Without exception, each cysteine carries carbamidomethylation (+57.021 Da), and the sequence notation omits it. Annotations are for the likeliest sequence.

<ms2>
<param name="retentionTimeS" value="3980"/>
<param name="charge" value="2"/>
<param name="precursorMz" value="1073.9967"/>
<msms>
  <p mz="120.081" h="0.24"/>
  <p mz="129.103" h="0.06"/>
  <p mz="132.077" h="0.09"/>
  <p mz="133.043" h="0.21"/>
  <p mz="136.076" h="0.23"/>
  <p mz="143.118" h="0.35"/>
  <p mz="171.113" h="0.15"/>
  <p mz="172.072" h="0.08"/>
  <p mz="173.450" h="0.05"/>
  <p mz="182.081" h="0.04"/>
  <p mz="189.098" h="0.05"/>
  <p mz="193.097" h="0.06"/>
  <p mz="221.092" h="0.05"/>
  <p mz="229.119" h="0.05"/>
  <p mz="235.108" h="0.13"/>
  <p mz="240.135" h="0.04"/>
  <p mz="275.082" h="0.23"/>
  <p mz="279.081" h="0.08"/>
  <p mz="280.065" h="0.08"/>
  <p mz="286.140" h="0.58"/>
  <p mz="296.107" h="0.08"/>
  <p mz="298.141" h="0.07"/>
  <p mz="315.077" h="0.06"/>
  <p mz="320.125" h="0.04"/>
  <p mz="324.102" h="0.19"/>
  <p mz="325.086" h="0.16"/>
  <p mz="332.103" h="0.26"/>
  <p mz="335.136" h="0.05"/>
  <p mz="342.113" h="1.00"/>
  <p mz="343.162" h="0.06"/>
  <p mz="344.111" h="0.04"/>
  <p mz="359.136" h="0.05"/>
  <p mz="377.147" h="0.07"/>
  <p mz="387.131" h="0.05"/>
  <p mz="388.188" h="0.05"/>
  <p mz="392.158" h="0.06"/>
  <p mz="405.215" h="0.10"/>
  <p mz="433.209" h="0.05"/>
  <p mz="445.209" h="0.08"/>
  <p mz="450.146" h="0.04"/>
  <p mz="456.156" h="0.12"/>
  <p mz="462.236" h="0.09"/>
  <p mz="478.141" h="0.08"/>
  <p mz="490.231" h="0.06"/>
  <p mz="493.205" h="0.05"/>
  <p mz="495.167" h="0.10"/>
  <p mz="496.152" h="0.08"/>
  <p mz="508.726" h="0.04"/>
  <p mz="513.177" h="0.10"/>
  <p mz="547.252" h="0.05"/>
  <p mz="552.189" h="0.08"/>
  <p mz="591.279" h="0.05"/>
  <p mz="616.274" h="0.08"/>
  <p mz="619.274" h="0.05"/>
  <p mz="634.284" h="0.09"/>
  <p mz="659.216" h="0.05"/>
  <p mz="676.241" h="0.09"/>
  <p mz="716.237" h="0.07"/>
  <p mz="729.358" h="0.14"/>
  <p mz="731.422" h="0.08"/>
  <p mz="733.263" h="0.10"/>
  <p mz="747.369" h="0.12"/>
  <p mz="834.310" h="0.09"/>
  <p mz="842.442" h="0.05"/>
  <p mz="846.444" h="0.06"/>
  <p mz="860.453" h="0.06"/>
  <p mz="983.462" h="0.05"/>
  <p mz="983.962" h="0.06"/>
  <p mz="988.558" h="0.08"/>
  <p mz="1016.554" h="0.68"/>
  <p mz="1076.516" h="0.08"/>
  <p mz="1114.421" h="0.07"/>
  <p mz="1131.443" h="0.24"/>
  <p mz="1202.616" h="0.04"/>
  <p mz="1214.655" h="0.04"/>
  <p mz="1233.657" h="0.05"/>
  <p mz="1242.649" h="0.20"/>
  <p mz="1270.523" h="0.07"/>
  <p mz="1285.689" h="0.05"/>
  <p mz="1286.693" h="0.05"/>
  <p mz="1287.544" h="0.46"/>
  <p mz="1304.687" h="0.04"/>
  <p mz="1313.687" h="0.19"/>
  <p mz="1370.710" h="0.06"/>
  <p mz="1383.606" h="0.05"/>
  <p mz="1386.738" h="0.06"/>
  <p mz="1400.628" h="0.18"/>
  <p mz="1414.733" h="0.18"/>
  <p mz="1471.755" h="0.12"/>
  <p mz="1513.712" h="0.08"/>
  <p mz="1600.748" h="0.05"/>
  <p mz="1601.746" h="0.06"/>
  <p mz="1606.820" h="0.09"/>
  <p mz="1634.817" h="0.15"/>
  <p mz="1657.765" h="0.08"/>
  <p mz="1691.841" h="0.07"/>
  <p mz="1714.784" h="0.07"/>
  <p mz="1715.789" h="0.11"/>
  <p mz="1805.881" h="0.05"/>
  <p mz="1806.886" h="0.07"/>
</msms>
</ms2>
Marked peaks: 120.081: immonium F, 133.043: immonium C(cam), 136.076: immonium Y, 143.118: a2, 171.113: b2, 172.072: internal GN, 182.081: y1, 193.097: internal GY-CO, 221.092: internal GY, 229.119: internal LD, 275.082: internal NC, 286.140: b3, 298.141: internal PEA, 320.125: internal DFG, 324.102: y2-H2O, 332.103: internal GNC, 335.136: internal YGN, 342.113: y2, 377.147: internal DFGG, 392.158: internal GYGN, 405.215: a4, 433.209: b4, 456.156: y3, 462.236: a5, 490.231: b5, 495.167: y4-H2O, 496.152: y4-NH3, 513.177: y4, 547.252: b6, 616.274: b7-H2O, 619.274: internal PEATGY, 634.284: b7, 659.216: y5-NH3, 676.241: y5, 716.237: y6-NH3, 729.358: b8-H2O, 733.263: y6, 747.369: b8, 834.310: y7, 842.442: b9-H2O, 860.453: b9, 983.462: b19^2, 983.962: b19^2 isotope, 988.558: a10, 1016.554: b10, 1114.421: y10-NH3, 1131.443: y10, 1214.655: a12, 1242.649: b12, 1270.523: y11-NH3, 1285.689: a13, 1286.693: a13 isotope, 1287.544: y11, 1313.687: b13, 1383.606: y12-NH3, 1386.738: a14, 1400.628: y12, 1414.733: b14, 1471.755: b15, 1513.712: y13, 1600.748: y14, 1601.746: y14 isotope, 1606.820: a16, 1634.817: b16, 1657.765: y15, 1691.841: b17, 1714.784: y16, 1715.789: y16 isotope, 1805.881: b18, 1806.886: b18 isotope
Peptide: GLDFGGSLIRPEATGYGNCY
Match probability: 0.99
Matched intensity: 83%; Cleavages seen: 17 of 19; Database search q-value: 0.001; Observed mass: 2145.979 Da; Residues whose order the peaks leave open: G1-L2, P11-E12

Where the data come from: Proteomic stable isotope probing was used to identify active members of mouse cecal microbiota that assimilate carbon from glucose. Cecal microbiota were incubated anaerobically in deoxygenated M9 medium with 100% U-13C glucose, and proteins were analysed by metaproteomics to measure 13C incorporation. Cleaved with trypsin. The instrument was Orbitrap Fusion Lumos, and the fragmentation method was HCD.